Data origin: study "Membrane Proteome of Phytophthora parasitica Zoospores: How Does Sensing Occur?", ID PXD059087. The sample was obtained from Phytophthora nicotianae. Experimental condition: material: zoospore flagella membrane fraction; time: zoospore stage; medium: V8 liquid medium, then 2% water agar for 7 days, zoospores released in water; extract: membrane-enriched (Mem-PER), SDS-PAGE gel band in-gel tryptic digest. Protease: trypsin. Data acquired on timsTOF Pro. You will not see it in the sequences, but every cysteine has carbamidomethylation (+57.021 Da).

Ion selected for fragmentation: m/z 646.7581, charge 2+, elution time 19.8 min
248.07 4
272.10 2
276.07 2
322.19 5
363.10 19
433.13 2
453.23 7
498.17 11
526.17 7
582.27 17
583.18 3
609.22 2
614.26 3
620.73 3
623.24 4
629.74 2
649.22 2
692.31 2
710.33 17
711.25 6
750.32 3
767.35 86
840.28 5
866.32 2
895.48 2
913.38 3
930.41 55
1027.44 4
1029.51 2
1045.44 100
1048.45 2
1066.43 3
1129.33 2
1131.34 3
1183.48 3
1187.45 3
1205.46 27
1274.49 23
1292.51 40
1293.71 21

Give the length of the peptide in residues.
10 residues in total.

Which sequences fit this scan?
#1 SCDYGQEMFR (confidence 99%)

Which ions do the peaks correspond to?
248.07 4 b_2
272.10 2 n/a
276.07 2 CD internal
322.19 5 y_2
363.10 19 b_3
433.13 2 n/a
453.23 7 y_3
498.17 11 n/a
526.17 7 n/a
582.27 17 y_4
583.18 3 b_5
609.22 2 n/a
614.26 3 n/a
620.73 3 n/a
623.24 4 n/a
629.74 2 n/a
649.22 2 n/a
692.31 2 n/a
710.33 17 y_5
711.25 6 b_6
750.32 3 y_6-NH3
767.35 86 y_6
840.28 5 b_7
866.32 2 n/a
895.48 2 n/a
913.38 3 y_7-NH3
930.41 55 y_7
1027.44 4 y_8-H2O
1029.51 2 n/a
1045.44 100 y_8
1048.45 2 n/a
1066.43 3 n/a
1129.33 2 n/a
1131.34 3 n/a
1183.48 3 n/a
1187.45 3 y_9-H2O
1205.46 27 n/a
1274.49 23 n/a
1292.51 40 p
1293.71 21 n/a